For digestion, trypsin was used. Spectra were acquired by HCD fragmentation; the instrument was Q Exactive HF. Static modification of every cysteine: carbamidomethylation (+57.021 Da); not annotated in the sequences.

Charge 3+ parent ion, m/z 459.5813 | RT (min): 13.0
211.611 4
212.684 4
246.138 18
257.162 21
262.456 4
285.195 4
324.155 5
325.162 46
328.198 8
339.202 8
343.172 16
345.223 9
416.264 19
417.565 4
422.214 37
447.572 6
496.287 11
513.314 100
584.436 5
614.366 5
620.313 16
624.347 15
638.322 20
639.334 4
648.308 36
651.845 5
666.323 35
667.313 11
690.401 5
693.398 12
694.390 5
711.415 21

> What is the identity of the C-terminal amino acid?
R = arginine.

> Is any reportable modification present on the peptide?
Yes, the peptide has acetylation on K11.

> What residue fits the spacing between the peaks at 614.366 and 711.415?
gap=97.049; residue=proline (P); residue mass=97.053

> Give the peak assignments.
345.22 [y2] | 416.26 [y3] | 513.31 [y4] | 257.16 [y4++] | 614.37 [y5] | 711.42 [y6] | 624.35 [y11++] | 343.17 [b3] | 666.32 [b6] | 328.20 [y2-NH3] | 496.29 [y4-NH3] | 693.40 [y6-H2O] | 694.39 [y6-NH3] | 325.16 [b3-H2O] | 422.21 [b4-H2O] | 211.61 [b4-H2O++] | 648.31 [b6-H2O] | 638.32 [a6] | 324.16 [internal PPE] | 339.20 [internal PAK(+42.01)]

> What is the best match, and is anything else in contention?
EGRPPEPTPAK(+42.01)R (0.99)